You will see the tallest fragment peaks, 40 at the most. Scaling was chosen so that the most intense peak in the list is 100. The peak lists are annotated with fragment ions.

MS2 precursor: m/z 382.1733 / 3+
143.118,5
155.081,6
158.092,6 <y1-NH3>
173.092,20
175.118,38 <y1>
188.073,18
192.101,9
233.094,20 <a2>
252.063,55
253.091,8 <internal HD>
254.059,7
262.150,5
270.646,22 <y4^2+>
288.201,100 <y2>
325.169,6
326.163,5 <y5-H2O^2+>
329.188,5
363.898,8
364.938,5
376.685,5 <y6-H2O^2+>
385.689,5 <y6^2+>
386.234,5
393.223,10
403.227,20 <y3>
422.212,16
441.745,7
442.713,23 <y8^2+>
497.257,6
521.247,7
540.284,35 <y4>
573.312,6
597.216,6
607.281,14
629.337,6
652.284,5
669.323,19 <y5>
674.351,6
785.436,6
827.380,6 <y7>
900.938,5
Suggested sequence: MEGGTEHDLR 99%
Modified residues: none; Elemental formula: C45H73N15O18S; Monoisotopic mass: 1143.4979 Da; Intensity explained: 55%; Bond coverage: 8 of 9; Order not fixed by the main ion series: M1-E2

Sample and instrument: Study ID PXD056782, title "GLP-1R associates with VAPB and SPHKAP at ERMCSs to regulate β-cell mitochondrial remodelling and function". Source organism: Rattus norvegicus. Experimental condition: material: beta cell line (insulinoma cells); extract: anti-FLAG co-immunoprecipitate, on-bead tryptic digest. The proteins underwent trypsin digestion. The instrument was Q Exactive, and the fragmentation method was HCD.